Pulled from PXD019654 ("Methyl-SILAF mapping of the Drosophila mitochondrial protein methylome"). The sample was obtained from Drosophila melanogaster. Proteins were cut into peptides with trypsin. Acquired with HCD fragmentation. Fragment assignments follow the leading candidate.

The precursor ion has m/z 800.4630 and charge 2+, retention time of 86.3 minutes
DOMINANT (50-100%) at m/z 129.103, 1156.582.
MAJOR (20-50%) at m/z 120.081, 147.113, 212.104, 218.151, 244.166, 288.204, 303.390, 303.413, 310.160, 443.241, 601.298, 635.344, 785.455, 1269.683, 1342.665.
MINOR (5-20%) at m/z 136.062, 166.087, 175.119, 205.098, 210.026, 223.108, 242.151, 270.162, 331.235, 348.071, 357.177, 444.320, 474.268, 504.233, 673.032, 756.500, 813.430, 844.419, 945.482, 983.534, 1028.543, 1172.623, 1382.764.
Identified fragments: 147.113 y1 +K | 218.151 y2 +A | 331.235 y3 +I | 444.320 y4 +L | 756.500 y7 +LAQ | 601.298 b5 | 844.419 b7 +KD | 1028.543 b9 +LA | 1269.683 b11 +QL | 635.344 b11(2+) | 1382.764 b12 +I | 129.103 y1-H2O
What it could be:
1) LRESDKDLAQLIAK, 0.99
Monoisotopic mass: 1598.8992 Da
Precursor error: +7.7 ppm
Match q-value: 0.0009
Protein: Heat shock protein 75 kDa, mitochondrial (Trap1, A1Z6L9)
Residues: 644-657
Taxon: Drosophila melanogaster
Neutral mass: 1598.911 Da
Residues whose order the peaks leave open: L1-D5, K6-D7, L8-A9